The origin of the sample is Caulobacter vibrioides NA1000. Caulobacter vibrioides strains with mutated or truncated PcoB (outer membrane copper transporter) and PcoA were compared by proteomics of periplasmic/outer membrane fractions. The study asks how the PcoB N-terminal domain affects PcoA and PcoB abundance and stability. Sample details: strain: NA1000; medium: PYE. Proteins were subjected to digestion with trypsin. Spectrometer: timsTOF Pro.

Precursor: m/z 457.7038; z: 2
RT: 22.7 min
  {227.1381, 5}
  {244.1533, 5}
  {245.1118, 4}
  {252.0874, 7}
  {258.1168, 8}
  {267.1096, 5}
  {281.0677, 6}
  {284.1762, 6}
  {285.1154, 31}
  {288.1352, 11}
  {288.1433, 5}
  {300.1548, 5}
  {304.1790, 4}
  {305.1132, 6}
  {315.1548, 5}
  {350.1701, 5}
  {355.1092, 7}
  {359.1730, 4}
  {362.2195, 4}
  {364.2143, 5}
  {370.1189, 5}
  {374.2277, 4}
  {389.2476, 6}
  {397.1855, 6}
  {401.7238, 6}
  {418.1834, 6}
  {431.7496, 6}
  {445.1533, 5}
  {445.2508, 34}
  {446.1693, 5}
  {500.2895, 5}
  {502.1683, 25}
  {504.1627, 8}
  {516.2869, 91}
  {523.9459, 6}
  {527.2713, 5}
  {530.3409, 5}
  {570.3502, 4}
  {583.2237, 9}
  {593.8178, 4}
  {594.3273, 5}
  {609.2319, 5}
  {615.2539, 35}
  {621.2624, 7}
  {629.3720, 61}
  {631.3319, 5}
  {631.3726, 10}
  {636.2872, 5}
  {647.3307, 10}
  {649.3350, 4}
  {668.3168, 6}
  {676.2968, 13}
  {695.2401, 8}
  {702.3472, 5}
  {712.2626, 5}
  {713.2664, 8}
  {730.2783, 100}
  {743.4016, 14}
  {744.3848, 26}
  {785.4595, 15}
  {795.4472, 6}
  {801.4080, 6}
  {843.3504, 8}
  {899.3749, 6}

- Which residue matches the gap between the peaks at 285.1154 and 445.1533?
  The separation is 160.0379, consistent with cysteine (C) with carbamidomethylation at residue mass 160.0306.

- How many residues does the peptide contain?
  Peptide length = 8 residues.

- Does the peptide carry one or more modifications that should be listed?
  Yes, it is modified: carbamidomethylation on C6.

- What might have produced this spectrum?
  1. ALDLGC[Carbamidomethyl]HE (prob. 99%)

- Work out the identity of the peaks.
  {"267.1096": "y2-H2O", "285.1154": "y2", "300.1548": "b3", "445.1533": "y3", "446.1693": "DLGC[Carbamidomethyl] internal", "502.1683": "y4", "615.2539": "y5", "712.2626": "y6-H2O", "730.2783": "y6", "843.3504": "y7"}

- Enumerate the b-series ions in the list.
  b3.

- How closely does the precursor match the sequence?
  With a calculated m/z of 457.7055, the error comes to -3.6 ppm.

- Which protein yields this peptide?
  DUF885 domain-containing protein (CCNA_03382, A0A0H3CCY9), residues 246 to 253.

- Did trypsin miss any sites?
  No missed cleavages.